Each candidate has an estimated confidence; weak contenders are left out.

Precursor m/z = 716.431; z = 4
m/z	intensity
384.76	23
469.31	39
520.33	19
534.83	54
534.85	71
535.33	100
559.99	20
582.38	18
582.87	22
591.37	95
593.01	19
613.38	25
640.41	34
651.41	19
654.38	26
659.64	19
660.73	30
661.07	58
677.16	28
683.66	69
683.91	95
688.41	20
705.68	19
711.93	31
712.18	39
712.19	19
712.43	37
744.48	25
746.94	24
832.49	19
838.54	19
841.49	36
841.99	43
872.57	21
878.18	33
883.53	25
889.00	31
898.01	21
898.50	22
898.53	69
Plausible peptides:
#1 LRKLEKDGKIFYTTTPVKKWKAVL (confidence 90%)
Calculated monoisotopic mass: 2861.6895 Da | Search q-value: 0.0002 | Protein's organism: Mus musculus | Stretches of unproven order: L1-E5, G8-K9, F11-T15, P16-V17, K19-A22, V23-L24
Interpreted peaks:
| m/z | ion |
|---|---|
| 744.48 | y6 |
| 872.57 | y7 |
| 534.85 | y9 2+ |
| 841.49 | y14 2+ |
| 660.73 | y17 3+ |
| 640.41 | b5 |
| 384.76 | b6 2+ |
| 883.53 | b7 |
| 534.83 | b9 2+ |
| 591.37 | b10 2+ |
| 898.01 | b15 2+ |
| 878.18 | b22 3+ |
| 832.49 | y14-H2O 2+ |
| 582.38 | b10-H2O 2+ |
| 889.00 | b15-H2O 2+ |
| 711.93 | p-H2O 4+ |
| 712.18 | p-NH3 4+ |
| 661.07 | y17 3+ iso1 |
| 712.43 | p-NH3 4+ iso1 |
| 841.99 | y14 2+ iso1 |

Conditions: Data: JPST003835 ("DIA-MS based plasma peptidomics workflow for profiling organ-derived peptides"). The sample material stems from Mus musculus. Sample conditions: material: kidney; extract: endogenous peptide extract. The peptides were analyzed without enzymatic digestion. Acquired on timsTOF HT.